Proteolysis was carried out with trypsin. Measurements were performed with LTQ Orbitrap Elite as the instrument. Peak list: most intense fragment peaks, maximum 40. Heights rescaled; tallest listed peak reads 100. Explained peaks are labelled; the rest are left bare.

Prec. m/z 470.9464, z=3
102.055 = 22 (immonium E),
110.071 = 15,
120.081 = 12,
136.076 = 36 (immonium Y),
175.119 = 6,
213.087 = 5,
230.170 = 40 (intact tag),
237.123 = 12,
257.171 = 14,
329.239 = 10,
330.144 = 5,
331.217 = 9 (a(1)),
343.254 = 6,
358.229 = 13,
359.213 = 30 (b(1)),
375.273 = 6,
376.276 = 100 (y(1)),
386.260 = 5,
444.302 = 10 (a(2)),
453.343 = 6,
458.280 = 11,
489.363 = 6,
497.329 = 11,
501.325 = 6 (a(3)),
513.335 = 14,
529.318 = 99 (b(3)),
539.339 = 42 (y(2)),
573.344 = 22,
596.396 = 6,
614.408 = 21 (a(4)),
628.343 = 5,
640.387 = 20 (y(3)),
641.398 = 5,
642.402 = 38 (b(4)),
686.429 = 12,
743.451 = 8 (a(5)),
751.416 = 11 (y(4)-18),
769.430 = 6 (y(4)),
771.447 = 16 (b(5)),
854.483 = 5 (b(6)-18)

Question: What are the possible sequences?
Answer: [TMT6plex]-ELGLETYK[TMT6plex] (prob. 0.90) or [TMT6plex]-ELGIETYK[TMT6plex] (prob. 0.05)
I/L variants: identical fragment masses.

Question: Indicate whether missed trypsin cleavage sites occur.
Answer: Zero missed sites.

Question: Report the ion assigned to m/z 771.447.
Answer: Ion: b(5). m/z: 771.447. Corresponds to the first 5 residues (ELGLE), charge 1+.

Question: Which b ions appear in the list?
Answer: b1, b3, b4 and b5.

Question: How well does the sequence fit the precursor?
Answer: Since the calculated m/z is 470.9463, the error works out to +0.1 ppm.